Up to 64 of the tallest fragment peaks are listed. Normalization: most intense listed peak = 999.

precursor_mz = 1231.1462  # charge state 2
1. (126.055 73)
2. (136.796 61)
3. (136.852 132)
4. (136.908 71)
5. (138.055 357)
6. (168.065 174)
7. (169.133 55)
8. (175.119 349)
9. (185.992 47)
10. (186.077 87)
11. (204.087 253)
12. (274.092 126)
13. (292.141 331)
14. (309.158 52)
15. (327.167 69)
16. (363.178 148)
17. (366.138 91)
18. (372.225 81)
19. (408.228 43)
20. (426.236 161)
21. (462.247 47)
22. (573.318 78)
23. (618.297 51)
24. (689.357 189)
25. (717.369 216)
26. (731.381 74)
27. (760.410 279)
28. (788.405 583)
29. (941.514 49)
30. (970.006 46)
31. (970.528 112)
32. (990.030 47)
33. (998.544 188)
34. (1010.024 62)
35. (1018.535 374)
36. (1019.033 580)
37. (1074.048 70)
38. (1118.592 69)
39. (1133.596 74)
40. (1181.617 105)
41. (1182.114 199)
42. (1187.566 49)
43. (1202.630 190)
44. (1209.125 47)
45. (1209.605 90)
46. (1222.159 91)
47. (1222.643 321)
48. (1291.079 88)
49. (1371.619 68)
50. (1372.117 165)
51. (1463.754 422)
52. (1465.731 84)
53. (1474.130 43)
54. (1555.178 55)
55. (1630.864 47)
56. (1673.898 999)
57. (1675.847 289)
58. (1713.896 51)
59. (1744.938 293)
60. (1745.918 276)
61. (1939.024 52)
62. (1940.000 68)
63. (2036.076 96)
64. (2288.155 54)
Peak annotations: [(175.119, "y1 +R"), (1118.592, "y10"), (1463.754, "y13 +PTF"), (1673.898, "y15 +PI"), (1744.938, "y16 +A"), (1939.024, "y17 +H(+57.02)"), (970.006, "y17(2+)"), (2036.076, "y18 +P"), (1018.535, "y18(2+)"), (1181.617, "y21(2+) +PTQ"), (426.236, "b4"), (717.369, "b6 +PH(+57.02)"), (788.405, "b7 +A"), (998.544, "b9 +PI"), (1010.024, "y18-NH3(2+)"), (1074.048, "y19-NH3(2+)"), (408.228, "b4-H2O"), (169.133, "a2"), (760.410, "a7"), (1222.159, "parent-H2O(2+)"), (1222.643, "parent-NH3(2+)"), (292.141, "int. PH(+57.02)"), (309.158, "int. PTQ-H2O"), (327.167, "int. PTQ"), (363.178, "int. PH(+57.02)A"), (573.318, "int. PH(+57.02)API"), (1019.033, "y18(2+) M+1"), (1182.114, "y21(2+) M+1")]
Candidate sequences:
1) VPTQPH(+57.02)APIPTFGQTIQTTVDR	0.40
Neutral mass: 2460.278 Da

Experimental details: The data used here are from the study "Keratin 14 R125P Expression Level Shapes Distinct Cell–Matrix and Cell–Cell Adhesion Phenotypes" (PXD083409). Organism of origin: Homo sapiens. The sample: material: integrin adhesion complexes from keratinocytes; time: 72 h culture; extract: DTBP-crosslinked integrin adhesion complex isolation, in-gel trypsin digestion. Cleavage enzyme: trypsin. Spectrometer: Q Exactive HF.